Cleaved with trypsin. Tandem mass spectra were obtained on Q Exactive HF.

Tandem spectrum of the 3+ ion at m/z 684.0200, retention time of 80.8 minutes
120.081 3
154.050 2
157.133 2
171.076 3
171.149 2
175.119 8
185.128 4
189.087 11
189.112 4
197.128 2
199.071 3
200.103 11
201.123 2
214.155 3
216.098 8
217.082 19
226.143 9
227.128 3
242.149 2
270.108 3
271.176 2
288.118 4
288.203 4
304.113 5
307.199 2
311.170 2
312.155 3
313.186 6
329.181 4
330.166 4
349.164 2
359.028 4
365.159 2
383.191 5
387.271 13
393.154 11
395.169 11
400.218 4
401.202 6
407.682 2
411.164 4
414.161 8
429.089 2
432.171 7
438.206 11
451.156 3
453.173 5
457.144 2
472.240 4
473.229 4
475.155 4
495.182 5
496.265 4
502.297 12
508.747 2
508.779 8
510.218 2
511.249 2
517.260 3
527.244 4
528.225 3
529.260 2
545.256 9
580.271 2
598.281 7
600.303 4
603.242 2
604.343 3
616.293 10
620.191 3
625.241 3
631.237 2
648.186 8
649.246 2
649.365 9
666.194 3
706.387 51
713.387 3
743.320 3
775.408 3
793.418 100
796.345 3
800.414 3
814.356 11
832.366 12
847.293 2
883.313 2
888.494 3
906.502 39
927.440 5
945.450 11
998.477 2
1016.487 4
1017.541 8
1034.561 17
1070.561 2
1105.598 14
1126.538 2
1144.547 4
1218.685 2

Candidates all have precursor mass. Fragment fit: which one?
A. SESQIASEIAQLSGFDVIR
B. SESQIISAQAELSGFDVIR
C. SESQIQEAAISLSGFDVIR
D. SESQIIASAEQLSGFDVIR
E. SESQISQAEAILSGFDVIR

Answer: A
b and y ions matched in the spectrum: 20 for A, 13 for B, 13 for C, 15 for D and 13 for E.

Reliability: confident
Fragment assignments:
- y7, 793.418
- y6, 706.387
- y8, 906.502
- b2, 217.082
- y9, 1034.561
- y10, 1105.598
- y3, 387.271
- b8, 832.366
- y4, 502.297
- internal AQ, 200.103
- b8-H2O, 814.356
- a2, 189.087
- b9, 945.450
- b6, 616.293
- b5, 545.256
- y5, 649.365
- internal SQ, 216.098
- y9-NH3, 1017.541
- b4-H2O, 414.161
- y1, 175.119
- y9-H2O^2, 508.779
- b4, 432.171
- b6-H2O, 598.281
- internal IASE, 401.202
- internal QIA, 313.186
- b3, 304.113
- b9-H2O, 927.440
- b5-H2O, 527.244
- internal SQI, 329.181
- internal ASE, 288.118
- internal SEI, 330.166
- b10, 1016.487
- y2, 288.203
- b11, 1144.547
- internal IA, 185.128
- internal SQIA, 400.218
- internal QI-CO, 214.155
- b2-H2O, 199.071
- internal ASE-H2O, 270.108
- Imm-F, 120.081
- a5, 517.260
- internal SEI-H2O, 312.155
- b5-NH3, 528.225
- y8-H2O, 888.494
- y7-H2O, 775.408
- b11-H2O, 1126.538
- b10-H2O, 998.477
- y11, 1218.685
- internal SQI-H2O, 311.170
- internal IA-CO, 157.133
- internal QI, 242.149
- y2-NH3, 271.176
- internal LS, 201.123